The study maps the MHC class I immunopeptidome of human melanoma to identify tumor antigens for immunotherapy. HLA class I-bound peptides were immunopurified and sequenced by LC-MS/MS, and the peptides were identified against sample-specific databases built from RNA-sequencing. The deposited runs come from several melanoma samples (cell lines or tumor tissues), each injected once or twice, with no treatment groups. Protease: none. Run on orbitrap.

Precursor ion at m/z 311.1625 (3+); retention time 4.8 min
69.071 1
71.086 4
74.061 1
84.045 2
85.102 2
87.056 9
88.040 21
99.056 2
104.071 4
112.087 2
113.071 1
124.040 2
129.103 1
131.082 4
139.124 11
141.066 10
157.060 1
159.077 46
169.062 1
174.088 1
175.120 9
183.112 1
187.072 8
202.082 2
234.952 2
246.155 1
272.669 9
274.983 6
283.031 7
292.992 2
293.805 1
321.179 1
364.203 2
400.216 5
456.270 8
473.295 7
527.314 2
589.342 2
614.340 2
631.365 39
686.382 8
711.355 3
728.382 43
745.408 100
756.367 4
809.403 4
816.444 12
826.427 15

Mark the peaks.
175.120 is y1+ +R, 246.155 is y2+ +A, 473.295 is y4+ +AR, 272.669 is y5++ +A, 631.365 is y6+ +S, 745.408 is y7+ +N, 816.444 is y8+ +A, 187.072 is b2+ +DA, 456.270 is y4-NH3+, 614.340 is y6-NH3+, 728.382 is y7-NH3+, 364.203 is y7-H2O++, 400.216 is y8-NH3++, 169.062 is b2-H2O+, 88.040 is a1+, 159.077 is a2+, 174.088 is int. NS-CO, 202.082 is int. NS, 87.056 is imm. N, 112.087 is imm. R-NH3

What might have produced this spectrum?
#1 DANSAARAR [very strong, 99%]

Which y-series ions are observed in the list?
y1, y2, y4, y5, y6, y7 and y8.

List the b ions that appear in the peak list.
b2.

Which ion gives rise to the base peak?
The peak at m/z 745.408 comes from y7+, that is, the last 7 residues (NSAARAR), charge 1+.